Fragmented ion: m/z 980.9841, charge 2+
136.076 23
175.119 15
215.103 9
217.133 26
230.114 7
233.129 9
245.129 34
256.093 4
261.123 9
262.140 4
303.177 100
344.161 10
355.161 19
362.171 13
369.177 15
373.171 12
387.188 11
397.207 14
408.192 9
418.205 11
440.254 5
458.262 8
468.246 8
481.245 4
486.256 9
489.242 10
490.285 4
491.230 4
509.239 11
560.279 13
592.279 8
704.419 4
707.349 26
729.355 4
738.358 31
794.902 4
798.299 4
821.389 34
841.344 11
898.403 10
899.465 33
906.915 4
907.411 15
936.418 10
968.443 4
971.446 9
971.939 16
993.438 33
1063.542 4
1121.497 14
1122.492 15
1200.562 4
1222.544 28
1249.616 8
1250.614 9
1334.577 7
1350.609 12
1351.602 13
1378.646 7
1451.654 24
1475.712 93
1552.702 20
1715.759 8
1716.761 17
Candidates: {"VN[+0.9840]ASLPEGETEETITLEK": "90%"}
Formula: C83H137N19O35
Calculated monoisotopic mass: 1959.9524 Da
Precursor mass error: +0.6 ppm
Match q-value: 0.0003
Protein match: DNA topoisomerase 1 (topA, P73810)
Position in protein: 817-834
Taxon: Synechocystis sp.
Order not fixed by the main ion series: V1-N2, A3-S4, G8-E9, T10-E12, T13-I14, T15-K18
Ions assigned:
- 490.285: y4+
- 704.419: y6+
- 1063.542: y9+
- 1249.616: y11+
- 1378.646: y12+
- 1475.712: y13+
- 738.358: y13++
- 794.902: y14++
- 215.103: b2+
- 373.171: b4+
- 486.256: b5+
- 729.355: y13-H2O++
- 355.161: b4-H2O+
- 468.246: b5-H2O+
- 458.262: a5+
- 387.188: int N[+0.9840]ASL
- 397.207: int LPEG
- 1250.614: y11+ isotope

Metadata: The origin of the sample is Synechocystis sp. PCC 6803 substr. GT-I. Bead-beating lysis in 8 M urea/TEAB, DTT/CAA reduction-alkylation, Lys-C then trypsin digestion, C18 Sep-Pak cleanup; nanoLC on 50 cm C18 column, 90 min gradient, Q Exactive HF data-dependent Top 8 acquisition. Experimental condition: strain: PCC 6803 substrain GT-I; material: cells; medium: BG-11; setting: turbidostat photobioreactor, artificial day-night light regime, 7% CO2. Enzymatic digestion was performed using trypsin. Spectra from Q Exactive HF, fragmentation method HCD.